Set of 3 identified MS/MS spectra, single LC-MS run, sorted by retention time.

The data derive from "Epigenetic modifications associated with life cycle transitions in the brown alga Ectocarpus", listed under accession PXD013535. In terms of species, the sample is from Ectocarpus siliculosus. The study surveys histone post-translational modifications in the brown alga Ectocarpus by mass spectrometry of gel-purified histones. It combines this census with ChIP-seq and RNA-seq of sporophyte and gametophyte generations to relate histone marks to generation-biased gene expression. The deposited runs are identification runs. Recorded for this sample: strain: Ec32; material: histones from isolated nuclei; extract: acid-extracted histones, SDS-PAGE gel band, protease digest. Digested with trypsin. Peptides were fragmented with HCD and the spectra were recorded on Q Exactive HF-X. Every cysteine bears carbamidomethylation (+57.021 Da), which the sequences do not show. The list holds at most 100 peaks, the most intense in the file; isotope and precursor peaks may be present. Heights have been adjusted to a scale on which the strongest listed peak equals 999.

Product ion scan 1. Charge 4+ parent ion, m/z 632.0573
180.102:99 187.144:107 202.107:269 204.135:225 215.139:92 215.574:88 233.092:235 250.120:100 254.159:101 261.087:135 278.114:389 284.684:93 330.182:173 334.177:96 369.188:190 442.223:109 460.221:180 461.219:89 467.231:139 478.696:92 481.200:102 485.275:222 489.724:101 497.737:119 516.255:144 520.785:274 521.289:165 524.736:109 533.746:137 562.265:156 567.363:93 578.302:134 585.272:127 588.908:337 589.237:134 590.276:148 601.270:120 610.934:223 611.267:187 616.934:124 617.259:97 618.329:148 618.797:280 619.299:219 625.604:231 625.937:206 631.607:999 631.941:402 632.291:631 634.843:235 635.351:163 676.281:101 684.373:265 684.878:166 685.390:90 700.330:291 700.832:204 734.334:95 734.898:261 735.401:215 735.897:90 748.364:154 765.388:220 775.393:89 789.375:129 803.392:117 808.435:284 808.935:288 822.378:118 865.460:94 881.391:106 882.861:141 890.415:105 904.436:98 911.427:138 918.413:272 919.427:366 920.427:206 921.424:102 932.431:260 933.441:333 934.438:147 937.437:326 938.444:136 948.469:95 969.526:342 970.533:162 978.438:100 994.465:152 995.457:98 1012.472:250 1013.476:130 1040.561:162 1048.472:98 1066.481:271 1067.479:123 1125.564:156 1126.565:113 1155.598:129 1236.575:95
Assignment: LM(+15.99)TRETYTLYGIEGDFGNKDGK as its M+1 isotope
Estimated probability: 99%
Alternative assignments: n/a
Peak labels: y_9-H2O (919.427) | y_9 (937.437) | y_13 2+ (700.330) | y_12 2+ (618.797) | y_10 (1066.481) | b_8 (1012.472) | y_2 (204.135) | y_7 (765.388) | y_12 2+ M+1 (619.299) | y_9-H2O M+1 (920.427) | y_13 2+ M+1 (700.832) | y_9-H2O 2+ (460.221) | b_9 (1125.564) | b_6 (748.364) | b_8-H2O (994.465) | y_11 2+ (590.276) | y_6 (618.329) | b_7 (911.427) | y_10 2+ (533.746) | y_9 M+1 (938.444) | b_8 M+1 (1013.476) | y_10 M+1 (1067.479) | b_8-H2O 2+ (497.737) | b_9 M+1 (1126.565) | y_10-H2O 2+ (524.736) | y_9-H2O M+2 (921.424) | y_10-H2O (1048.472) | a_3 (334.177) | y_12 (1236.575)

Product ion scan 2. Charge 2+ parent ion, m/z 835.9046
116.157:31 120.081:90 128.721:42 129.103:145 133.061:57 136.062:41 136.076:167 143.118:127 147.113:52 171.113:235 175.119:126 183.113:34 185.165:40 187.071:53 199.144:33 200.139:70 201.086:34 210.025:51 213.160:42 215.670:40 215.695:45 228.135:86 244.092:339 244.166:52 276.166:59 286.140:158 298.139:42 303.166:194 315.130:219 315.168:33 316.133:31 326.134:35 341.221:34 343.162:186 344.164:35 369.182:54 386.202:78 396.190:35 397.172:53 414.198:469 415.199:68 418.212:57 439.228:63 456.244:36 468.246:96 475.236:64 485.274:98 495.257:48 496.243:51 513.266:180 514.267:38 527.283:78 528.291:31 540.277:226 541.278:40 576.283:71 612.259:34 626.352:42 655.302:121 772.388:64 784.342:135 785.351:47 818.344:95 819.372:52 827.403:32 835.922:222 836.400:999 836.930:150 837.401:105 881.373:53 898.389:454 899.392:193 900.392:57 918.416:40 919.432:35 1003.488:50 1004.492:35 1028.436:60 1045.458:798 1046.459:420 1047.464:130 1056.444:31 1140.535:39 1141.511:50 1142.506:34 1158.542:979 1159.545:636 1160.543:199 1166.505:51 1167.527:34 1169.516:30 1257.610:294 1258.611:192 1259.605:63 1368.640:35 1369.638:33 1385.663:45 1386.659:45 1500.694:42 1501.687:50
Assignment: VAN(+0.98)QVLFNEDTYTR
Estimated probability: 99%
Alternative assignments: n/a
Peak labels: y_9 (1158.542) | y_8 (1045.458) | y_9 M+1 (1159.545) | b_4 (414.198) | y_7 (898.389) | y_8 M+1 (1046.459) | internal-N(+0.98)Q (244.092) | y_10 (1257.610) | b_2 (171.113) | y_4 (540.277) | internal-AN(+0.98)Q (315.130) | y_9 M+2 (1160.543) | y_7 M+1 (899.392) | y_10 M+1 (1258.611) | internal-N(+0.98)QV (343.162) | b_5 (513.266) | imm Y (136.076) | b_3 (286.140) | y_6 (784.342) | y_8 M+2 (1047.464) | a_2 (143.118) | y_1 (175.119) | y_5 (655.302) | a_5 (485.274) | imm F (120.081) | internal-QV (228.135) | a_4 (386.202) | internal-QV-CO (200.139) | b_4 M+1 (415.199) | y_10 M+2 (1259.605) | y_3 (439.228) | y_8-NH3 (1028.436) | y_2 (276.166) | y_7 M+2 (900.392) | b_4-NH3 (397.172) | internal-AN(+0.98) (187.071) | b_5-NH3 (496.243) | y_12 M+1 (1501.687) | y_9-NH3 (1141.511) | b_5-H2O (495.257) | y_6 M+1 (785.351) | y_11 (1385.663) | y_11 M+1 (1386.659) | b_6 (626.352) | internal-VL (213.160) | y_12 (1500.694) | y_4 M+1 (541.278) | internal-VL-CO (185.165) | y_9-H2O (1140.535) | b_5 M+1 (514.267) | internal-N(+0.98)QVL (456.244) | y_11-NH3 (1368.640) | b_4-H2O (396.190) | internal-N(+0.98)QV M+1 (344.164) | y_9-NH3 M+1 (1142.506) | y_11-NH3 M+1 (1369.638) | internal-AN(+0.98)Q M+1 (316.133)

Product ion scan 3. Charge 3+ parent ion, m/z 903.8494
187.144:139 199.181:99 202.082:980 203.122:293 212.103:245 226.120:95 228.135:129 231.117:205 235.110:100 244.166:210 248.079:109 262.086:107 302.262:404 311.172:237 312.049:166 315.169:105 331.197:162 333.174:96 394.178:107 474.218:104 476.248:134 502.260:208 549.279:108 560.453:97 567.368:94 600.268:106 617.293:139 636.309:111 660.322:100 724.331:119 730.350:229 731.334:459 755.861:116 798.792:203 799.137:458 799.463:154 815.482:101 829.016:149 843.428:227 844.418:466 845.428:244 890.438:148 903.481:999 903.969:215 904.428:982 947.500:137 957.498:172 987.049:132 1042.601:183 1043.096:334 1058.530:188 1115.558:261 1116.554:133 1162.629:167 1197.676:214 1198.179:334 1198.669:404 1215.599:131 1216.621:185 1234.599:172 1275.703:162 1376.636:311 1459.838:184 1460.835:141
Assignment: SNLPNVLNNLGIAILSTSKGILTNNK as its M+1 isotope
Estimated probability: 90%
Alternative assignments: n/a
Peak labels: b_2 (202.082) | y_20 2+ M+1 (1043.096) | y_23 2+ M+1 (1198.179) | internal-PNV (311.172) | y_23 2+ (1197.676) | y_23 3+ (798.792) | y_14 (1459.838) | y_20 2+ (1042.601) | y_11 (1162.629) | y_12 (1275.703) | y_14 M+1 (1460.835) | y_4 (476.248) | b_3 (315.169) | y_16 2+ (815.482)